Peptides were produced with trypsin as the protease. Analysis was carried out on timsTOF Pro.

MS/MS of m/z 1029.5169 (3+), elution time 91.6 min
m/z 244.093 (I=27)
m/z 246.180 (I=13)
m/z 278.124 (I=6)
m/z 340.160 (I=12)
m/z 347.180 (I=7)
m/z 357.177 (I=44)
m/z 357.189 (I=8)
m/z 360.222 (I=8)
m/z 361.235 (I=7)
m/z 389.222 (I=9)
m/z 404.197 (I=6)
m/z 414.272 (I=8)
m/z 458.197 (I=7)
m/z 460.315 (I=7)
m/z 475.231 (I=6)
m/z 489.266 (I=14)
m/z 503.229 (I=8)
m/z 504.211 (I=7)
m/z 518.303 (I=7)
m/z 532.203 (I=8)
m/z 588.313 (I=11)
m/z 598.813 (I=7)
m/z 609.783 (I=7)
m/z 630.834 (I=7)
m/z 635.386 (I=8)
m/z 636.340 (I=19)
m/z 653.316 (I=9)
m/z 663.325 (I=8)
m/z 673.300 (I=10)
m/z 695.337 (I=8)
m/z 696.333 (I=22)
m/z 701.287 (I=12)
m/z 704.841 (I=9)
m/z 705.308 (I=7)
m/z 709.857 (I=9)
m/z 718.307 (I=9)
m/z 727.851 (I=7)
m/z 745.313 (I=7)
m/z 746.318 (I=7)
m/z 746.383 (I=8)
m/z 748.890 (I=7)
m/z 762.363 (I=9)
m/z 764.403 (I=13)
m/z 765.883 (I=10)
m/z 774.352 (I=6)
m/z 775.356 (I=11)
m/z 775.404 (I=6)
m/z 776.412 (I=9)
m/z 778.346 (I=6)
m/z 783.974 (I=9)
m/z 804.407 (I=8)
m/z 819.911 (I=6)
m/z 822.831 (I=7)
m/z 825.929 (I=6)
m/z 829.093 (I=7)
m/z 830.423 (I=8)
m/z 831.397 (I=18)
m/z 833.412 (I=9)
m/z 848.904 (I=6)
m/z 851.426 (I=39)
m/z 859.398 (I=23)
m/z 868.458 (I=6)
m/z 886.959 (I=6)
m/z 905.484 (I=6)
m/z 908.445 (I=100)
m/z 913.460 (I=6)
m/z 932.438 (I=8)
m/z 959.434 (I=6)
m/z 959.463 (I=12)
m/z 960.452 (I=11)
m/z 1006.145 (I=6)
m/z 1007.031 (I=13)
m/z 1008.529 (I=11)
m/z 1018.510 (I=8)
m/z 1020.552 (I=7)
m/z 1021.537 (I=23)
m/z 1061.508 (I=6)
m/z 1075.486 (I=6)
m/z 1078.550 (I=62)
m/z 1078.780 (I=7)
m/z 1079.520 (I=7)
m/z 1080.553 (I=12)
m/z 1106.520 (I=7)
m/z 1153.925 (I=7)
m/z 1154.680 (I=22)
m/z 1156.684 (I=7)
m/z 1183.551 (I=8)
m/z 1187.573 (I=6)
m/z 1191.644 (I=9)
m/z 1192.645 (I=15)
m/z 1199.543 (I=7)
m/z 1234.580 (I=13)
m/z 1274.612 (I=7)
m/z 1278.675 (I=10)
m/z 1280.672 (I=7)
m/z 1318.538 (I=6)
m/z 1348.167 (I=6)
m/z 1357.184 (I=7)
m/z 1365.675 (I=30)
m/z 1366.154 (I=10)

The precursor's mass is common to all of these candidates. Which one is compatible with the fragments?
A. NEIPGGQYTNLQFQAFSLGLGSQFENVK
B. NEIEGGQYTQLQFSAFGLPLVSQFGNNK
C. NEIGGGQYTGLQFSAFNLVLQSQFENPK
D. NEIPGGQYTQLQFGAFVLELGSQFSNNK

Option A, NEIPGGQYTNLQFQAFSLGLGSQFENVK.

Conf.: firm, 99%
Interpreted peaks: {"b2": 244.093, "y2": 246.180, "int(PGGQ)": 340.160, "b3": 357.177, "y3": 360.222, "int(QFQ)": 404.197, "int(QFQA)": 475.231, "y4": 489.266, "int(PGGQY)": 503.229, "y12-H2O(2+)": 630.834, "y5": 636.340, "b7": 696.333, "y6-H2O": 746.383, "y14(2+)": 748.890, "y6": 764.403, "y15-NH3(2+)": 804.407, "a8": 831.397, "y7-H2O": 833.412, "y7": 851.426, "b8": 859.398, "y8": 908.445, "b9": 960.452, "y18(2+)": 1007.031, "y9": 1021.537, "y10-NH3": 1061.508, "y10": 1078.550, "b11": 1187.573, "y11": 1191.644, "y12": 1278.675, "y25-NH3(2+)": 1357.184, "y25(2+)": 1365.675}